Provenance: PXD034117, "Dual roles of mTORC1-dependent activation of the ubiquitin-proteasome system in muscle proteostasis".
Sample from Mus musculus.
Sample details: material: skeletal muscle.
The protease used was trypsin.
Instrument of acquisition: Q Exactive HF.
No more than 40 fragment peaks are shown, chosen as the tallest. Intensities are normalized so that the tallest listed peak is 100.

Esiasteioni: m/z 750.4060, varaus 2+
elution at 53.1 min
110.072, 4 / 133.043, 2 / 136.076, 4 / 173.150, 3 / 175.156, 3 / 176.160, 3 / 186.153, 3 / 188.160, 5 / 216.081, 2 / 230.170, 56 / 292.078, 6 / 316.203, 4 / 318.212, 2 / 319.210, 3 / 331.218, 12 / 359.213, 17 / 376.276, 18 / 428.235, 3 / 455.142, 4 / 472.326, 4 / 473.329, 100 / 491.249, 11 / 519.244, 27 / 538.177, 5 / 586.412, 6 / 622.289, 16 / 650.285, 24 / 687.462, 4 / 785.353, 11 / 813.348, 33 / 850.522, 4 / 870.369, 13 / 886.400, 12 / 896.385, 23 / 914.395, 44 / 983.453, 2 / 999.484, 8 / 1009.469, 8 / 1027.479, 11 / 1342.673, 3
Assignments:
y1	376.276
y2	473.329
y3	586.412
y4	687.462
y5	850.522
b1	359.213
b2	519.244
b3	650.285
b4	813.348
b5	914.395
b6	1027.479
b5-H2O	896.385
b6-H2O	1009.469
a1	331.218
a2	491.249
a3	622.289
a4	785.353
a5	886.400
a6	999.484
C(cam)M internal	292.078
C(cam)MY internal	455.142
imm C(cam)	133.043
imm Y	136.076
tag ion	230.170
Proposed peptide: (tmt)-EC(cam)MYTIPK(tmt)
Certainty: 99%
Alternatives: none in contention
Elemental formula: C61[13C]8H112N12[15N]2O18S2; Matched intensity: 88%; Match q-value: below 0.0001; Protein match: Titin (Ttn, A2ASS6); Residues: 18062-18069; Species: Mus musculus